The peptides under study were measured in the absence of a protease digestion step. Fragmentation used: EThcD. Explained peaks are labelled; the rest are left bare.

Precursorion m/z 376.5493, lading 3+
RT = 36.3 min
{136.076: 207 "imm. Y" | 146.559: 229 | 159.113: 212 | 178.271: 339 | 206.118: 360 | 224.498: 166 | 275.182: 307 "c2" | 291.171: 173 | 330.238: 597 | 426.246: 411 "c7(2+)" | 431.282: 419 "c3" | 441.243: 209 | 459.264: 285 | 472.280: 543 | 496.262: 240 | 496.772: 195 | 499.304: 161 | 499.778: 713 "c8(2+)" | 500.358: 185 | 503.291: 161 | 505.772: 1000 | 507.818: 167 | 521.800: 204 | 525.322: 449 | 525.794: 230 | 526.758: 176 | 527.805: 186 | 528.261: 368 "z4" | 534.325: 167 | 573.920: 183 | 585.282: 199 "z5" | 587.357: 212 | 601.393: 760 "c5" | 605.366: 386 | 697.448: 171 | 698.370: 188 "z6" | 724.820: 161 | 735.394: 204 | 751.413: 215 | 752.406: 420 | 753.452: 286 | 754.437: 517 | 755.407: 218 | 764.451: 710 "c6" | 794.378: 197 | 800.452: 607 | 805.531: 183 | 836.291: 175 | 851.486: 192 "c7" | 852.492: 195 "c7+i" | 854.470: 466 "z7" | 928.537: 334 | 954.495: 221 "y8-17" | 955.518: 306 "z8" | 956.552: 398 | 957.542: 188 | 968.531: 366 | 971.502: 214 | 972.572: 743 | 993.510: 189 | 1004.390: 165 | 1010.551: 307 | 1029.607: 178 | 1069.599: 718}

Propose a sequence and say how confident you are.
RTRIGYSFK
Confidence: high, 99%

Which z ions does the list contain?
z4, z5, z6, z7 and z8.

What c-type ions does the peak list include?
c2, c3, c5, c6, c7 and c8.

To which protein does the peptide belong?
U3 small nucleolar RNA-associated protein 6 homolog (UTP6, Q9NYH9), residues 72 to 80.

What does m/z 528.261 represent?
At m/z 528.261 the ion is z4, which denotes the last 4 residues (YSFK), charge 1+.